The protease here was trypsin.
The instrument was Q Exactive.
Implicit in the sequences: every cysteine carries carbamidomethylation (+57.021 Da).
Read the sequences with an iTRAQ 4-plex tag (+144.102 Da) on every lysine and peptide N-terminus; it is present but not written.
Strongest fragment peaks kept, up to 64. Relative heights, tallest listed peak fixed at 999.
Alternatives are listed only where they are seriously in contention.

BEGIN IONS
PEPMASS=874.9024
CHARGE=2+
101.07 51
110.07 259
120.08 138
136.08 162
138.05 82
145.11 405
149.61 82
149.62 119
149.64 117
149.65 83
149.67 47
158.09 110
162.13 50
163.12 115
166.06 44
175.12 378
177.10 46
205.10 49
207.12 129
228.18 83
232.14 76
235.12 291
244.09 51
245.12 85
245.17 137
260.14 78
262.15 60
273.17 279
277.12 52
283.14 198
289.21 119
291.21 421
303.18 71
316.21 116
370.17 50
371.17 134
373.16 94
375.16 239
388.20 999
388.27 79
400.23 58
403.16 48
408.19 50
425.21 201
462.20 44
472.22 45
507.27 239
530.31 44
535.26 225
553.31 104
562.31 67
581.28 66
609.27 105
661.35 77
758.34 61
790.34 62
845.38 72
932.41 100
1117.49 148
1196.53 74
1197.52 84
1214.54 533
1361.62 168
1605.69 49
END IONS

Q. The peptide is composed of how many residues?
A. 14 residues long.

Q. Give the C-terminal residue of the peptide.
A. R, arginine.

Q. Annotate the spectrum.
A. {"388.20": "b2+", "1214.54": "y11+", "145.11": "intact tag", "175.12": "y1+", "273.17": "b1+", "507.27": "a3+", "535.26": "b3+", "425.21": "y3+", "283.14": "int(PGQ)", "1361.62": "y12+", "136.08": "immonium Y", "1117.49": "y10+", "120.08": "immonium F", "245.17": "a1+", "371.17": "b2-NH3+", "158.09": "y1-NH3+", "932.41": "y8+", "245.12": "y2-NH3+", "1197.52": "y11-NH3+", "1196.53": "y11-H2O+", "845.38": "y7+", "758.34": "y6+", "262.15": "y2+", "277.12": "int(FE)", "101.07": "immonium Q", "408.19": "y3-NH3+", "205.10": "int(GF)", "177.10": "int(GF-CO)"}

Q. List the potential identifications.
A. QDFPGQSSGFEYSR 99%